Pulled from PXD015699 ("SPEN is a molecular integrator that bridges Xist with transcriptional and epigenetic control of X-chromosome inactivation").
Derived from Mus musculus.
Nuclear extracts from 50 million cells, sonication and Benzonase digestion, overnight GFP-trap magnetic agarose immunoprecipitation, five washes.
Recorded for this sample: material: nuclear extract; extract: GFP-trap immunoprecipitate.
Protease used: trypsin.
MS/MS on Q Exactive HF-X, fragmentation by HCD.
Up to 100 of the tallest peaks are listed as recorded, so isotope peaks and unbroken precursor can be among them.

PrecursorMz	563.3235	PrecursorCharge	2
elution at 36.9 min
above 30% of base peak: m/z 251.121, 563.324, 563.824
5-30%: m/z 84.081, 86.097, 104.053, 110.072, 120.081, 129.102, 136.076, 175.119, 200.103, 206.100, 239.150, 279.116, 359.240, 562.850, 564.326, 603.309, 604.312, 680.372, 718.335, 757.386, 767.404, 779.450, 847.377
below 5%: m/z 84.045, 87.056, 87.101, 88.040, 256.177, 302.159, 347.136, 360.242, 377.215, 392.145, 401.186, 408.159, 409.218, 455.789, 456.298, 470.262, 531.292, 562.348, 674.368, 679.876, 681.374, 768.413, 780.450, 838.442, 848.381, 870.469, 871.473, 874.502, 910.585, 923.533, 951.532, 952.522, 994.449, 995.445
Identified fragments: 175.119: y1 +R; 359.240: y3 +AL; 531.292: y5 +GD; 757.386: y7 +PE; 870.469: y8 +L; 256.177: b2 +VR; 767.404: b7; 838.442: b8 +A; 951.532: b9 +L; 239.150: b2-NH3; 923.533: a9; 563.324: precursor^2+; 84.045: E-H2O immonium; 86.097: L/I immonium; 88.040: D immonium; 87.101: L/I immonium 13C; 360.242: y3 13C; 563.824: precursor^2+ 13C; 564.326: precursor^2+ 13C2; 768.413: b7 13C; 871.473: y8 13C
First choice: VRLPEGDALR 99%
Monoisotopic mass: 1124.6302 Da | Share of listed intensity explained: 51% | Bonds covered: 6 of 9 | Organism: Mus musculus | Residues the ladder does not order: V1-R2, P4-E5, G6-D7
Likely interfering peptide: GAAM[Oxidation]VTAVAYR (2+, m/z 563.29): 200.103: b3; 347.136: b4; 409.218: y3; 680.372: y6